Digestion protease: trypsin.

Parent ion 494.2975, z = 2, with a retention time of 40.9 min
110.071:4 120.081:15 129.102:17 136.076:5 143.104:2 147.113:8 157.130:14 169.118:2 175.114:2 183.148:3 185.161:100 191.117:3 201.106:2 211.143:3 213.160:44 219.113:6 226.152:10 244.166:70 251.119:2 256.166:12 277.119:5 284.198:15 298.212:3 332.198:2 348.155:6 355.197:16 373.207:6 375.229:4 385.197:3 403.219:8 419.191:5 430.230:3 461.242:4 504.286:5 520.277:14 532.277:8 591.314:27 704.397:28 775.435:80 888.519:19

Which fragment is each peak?
120.081 = immonium F, 129.102 = y1-H2O, 147.113 = y1, 191.117 = int AF-CO, 213.160 = b2, 219.113 = int AF, 244.166 = y2, 256.166 = int ALA, 277.119 = int FE, 284.198 = b3, 298.212 = int LAL, 332.198 = int LAF, 348.155 = int AFE, 355.197 = y3-H2O, 373.207 = y3, 461.242 = int LAFE, 520.277 = y4, 591.314 = y5, 704.397 = y6, 775.435 = y7, 888.519 = y8

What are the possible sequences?
VLALAFEPK
Estimated confidence: 99%

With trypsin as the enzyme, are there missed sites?
The peptide contains none.

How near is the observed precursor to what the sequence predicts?
Against the calculated m/z of 494.2973, the error is +0.4 ppm.

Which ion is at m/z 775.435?
m/z 775.435, ion y7, the last 7 residues (ALAFEPK), charge 1+.

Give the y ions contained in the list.
y1, y2, y3, y4, y5, y6, y7 and y8.